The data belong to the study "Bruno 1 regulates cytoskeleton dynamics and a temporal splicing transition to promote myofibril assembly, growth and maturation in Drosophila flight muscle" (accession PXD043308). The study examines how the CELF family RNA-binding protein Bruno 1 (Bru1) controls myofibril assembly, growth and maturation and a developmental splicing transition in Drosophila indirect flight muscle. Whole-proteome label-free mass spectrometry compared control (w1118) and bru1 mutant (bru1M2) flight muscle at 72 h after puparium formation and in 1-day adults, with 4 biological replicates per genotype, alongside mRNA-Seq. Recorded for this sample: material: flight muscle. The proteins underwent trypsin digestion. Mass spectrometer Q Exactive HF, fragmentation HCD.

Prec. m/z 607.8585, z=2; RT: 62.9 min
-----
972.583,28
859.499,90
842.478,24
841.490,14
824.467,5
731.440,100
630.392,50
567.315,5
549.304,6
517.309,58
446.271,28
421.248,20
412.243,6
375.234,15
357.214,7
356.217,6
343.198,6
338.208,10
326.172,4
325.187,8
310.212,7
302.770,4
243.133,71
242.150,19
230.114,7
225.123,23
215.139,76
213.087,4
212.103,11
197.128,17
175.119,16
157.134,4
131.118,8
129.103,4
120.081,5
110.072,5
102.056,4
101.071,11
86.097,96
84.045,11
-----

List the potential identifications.
Q[Deamidated]LIQTLAASIR (0.99)

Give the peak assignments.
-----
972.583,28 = y9
859.499,90 = y8
842.478,24 = y8-NH3
841.490,14 = y8-H2O
824.467,5 = n/a
731.440,100 = y7
630.392,50 = y6
567.315,5 = b5-H2O
549.304,6 = n/a
517.309,58 = y5
446.271,28 = y4
421.248,20 = y8-H2O++
412.243,6 = n/a
375.234,15 = y3
357.214,7 = y7-H2O++
356.217,6 = b3
343.198,6 = int(IQT)
338.208,10 = b3-H2O
326.172,4 = n/a
325.187,8 = int(IQT-H2O)
310.212,7 = n/a
302.770,4 = n/a
243.133,71 = b2
242.150,19 = int(IQ)
230.114,7 = int(QT)
225.123,23 = b2-H2O
215.139,76 = a2
213.087,4 = n/a
212.103,11 = int(QT-H2O)
197.128,17 = n/a
175.119,16 = y1
157.134,4 = n/a
131.118,8 = n/a
129.103,4 = n/a
120.081,5 = n/a
110.072,5 = n/a
102.056,4 = a1
101.071,11 = immonium Q
86.097,96 = immonium L/I
84.045,11 = immonium Q-NH3
-----

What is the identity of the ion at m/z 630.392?
mz=630.392; ion=y6; description=the last 6 residues (LAASIR), charge 1+